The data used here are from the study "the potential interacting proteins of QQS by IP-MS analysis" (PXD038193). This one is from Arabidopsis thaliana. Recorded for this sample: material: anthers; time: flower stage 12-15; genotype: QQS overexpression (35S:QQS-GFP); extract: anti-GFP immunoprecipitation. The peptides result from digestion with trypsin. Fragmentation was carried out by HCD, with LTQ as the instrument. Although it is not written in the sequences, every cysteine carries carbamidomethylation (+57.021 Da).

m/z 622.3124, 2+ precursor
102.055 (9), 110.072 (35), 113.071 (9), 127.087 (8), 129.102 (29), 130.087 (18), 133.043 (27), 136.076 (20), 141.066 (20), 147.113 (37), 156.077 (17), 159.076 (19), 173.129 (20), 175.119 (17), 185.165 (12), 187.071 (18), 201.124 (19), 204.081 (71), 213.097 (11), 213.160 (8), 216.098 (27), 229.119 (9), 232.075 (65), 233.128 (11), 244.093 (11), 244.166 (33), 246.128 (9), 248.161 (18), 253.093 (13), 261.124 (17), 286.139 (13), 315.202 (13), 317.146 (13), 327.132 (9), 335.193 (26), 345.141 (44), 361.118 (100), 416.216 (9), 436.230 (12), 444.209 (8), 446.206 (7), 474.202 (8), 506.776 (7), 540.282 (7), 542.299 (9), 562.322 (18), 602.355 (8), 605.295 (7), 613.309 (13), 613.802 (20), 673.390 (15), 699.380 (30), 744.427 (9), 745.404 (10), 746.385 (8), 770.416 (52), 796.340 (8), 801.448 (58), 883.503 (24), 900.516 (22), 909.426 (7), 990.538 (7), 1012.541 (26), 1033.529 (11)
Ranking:
1. CAEIAHNISTK | very likely
Mods: only the fixed ones; Error: +6.1 ppm; Cleavages seen: 10 of 10; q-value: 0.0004; Source protein: Large ribosomal subunit protein eL32y (RPL32B, Q9FHG2); Protein positions: 94-104; Cleavage: one end was not made by the enzyme; Residues whose order the peaks leave open: none
What each peak is:
  147.113 y1
  248.161 y2
  335.193 y3
  562.322 y5
  699.380 y6
  770.416 y7
  883.503 y8
  1012.541 y9
  506.776 y9++
  542.299 y10++
  232.075 b2
  361.118 b3
  474.202 b4
  796.340 b7
  909.426 b8
  129.102 y1-H2O
  130.087 y1-NH3
  133.043 a1
  204.081 a2
  446.206 a4
  613.309 parent-H2O++
  613.802 parent-NH3++
  173.129 internal IS-CO
  201.124 internal IS
  416.216 internal NIST
  436.230 internal IAHN
  102.055 Imm-E
  110.072 Imm-H